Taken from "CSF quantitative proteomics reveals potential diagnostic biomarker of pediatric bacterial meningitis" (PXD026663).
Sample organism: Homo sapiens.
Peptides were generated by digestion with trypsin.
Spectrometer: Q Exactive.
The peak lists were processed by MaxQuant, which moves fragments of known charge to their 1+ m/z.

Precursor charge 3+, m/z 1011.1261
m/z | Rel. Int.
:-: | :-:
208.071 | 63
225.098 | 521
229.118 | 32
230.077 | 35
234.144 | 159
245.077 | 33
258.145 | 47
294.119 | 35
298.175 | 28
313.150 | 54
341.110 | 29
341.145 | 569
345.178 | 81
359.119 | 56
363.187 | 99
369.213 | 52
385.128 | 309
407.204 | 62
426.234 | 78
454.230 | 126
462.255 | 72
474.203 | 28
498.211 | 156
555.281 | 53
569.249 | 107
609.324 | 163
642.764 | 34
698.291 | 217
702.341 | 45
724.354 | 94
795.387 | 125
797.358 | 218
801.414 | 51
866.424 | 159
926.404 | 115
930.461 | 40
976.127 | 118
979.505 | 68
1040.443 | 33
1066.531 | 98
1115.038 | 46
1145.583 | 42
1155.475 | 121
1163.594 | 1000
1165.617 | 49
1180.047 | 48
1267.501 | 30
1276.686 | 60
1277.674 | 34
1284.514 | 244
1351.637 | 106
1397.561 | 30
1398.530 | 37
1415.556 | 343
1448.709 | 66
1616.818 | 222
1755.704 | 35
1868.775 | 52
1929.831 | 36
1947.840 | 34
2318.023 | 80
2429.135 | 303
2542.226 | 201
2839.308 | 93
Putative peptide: SHC(+57.02)IAEVENDEMPAD(+57.02)LPSLAADFVESK
Conf.: 75%
Peak assignments: 234.144 is y2, 363.187 is y3, 462.255 is y4, 609.324 is y5, 724.354 is y6, 795.387 is y7, 866.424 is y8, 979.505 is y9, 1066.531 is y10, 1163.594 is y11, 1276.686 is y12, 1616.818 is y15, 225.098 is b2, 385.128 is b3, 498.211 is b4, 569.249 is b5, 698.291 is b6, 797.358 is b7, 926.404 is b8, 1040.443 is b9, 1155.475 is b10, 1284.514 is b11, 642.764 is b11 2+, 1415.556 is b12, 1755.704 is b15, 1868.775 is b16, 345.178 is y3-H2O, 1145.583 is y11-H2O, 1398.530 is b12-NH3, 229.118 is internal-EV, 230.077 is internal-ND, 245.077 is internal-DE, 298.175 is internal-LPS, 341.110 is internal-END-H2O, 341.145 is internal-PAD(+57.02), 359.119 is internal-END, 369.213 is internal-PSLA, 454.230 is internal-PAD(+57.02)L, 474.203 is internal-C(+57.02)IAE